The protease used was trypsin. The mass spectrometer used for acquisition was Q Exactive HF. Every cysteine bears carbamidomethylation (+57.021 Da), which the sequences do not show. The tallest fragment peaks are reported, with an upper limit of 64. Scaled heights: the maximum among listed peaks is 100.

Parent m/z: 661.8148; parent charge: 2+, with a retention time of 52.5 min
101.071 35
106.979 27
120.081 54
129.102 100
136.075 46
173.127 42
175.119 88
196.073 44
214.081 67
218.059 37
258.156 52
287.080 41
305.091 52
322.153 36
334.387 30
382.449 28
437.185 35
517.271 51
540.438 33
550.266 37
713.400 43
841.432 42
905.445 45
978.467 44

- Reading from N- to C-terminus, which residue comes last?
  Arginine (R).

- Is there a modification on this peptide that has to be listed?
  Reportable modification: yes; oxidation on M10.

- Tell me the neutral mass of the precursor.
  1321.615 Da, obtained as 2 × (m/z − 1.00728).

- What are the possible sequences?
  GCSLQNLIDM(ox)R [high, 99%]

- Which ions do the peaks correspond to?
  101.071 = Imm-Q | 175.119 = y1 | 218.059 = b2 | 258.156 = y2-CH4SO | 287.080 = b3-H2O | 305.091 = b3 | 322.153 = y2 | 437.185 = y3 | 550.266 = y4 | 905.445 = y7